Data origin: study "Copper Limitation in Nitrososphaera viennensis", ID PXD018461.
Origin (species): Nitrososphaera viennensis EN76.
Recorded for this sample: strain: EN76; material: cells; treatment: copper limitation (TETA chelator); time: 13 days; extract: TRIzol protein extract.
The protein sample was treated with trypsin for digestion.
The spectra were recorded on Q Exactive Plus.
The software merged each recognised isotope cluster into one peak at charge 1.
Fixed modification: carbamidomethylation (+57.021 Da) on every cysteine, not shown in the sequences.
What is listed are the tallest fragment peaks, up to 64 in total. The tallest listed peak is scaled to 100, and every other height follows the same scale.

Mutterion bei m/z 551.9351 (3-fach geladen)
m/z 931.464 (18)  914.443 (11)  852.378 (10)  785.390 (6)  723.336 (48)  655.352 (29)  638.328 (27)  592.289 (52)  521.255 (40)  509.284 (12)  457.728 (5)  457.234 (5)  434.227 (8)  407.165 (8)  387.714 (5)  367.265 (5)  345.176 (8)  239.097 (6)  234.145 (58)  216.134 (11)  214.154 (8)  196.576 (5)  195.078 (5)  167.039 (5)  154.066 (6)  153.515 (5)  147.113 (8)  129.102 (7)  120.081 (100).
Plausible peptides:
#1 QLRQEFEMASAESK - firm
Monoisotopic mass: 1652.7828 Da; Cleavages seen: 8 of 13; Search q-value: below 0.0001; Protein's organism: Nitrososphaera viennensis
Assigned peaks: immonium F 120.081, y1-H2O 129.102, y1 147.113, a2 214.154, y2-H2O 216.134, y2 234.145, y3-H2O 345.176, y4 434.227, b7-H2O 2+ 457.234, b7-NH3 2+ 457.728, b4-NH3 509.284, y5 521.255, y6 592.289, b5-NH3 638.328, b5 655.352, y7 723.336, b6-NH3 785.390, y8 852.378, b7-NH3 914.443, b7 931.464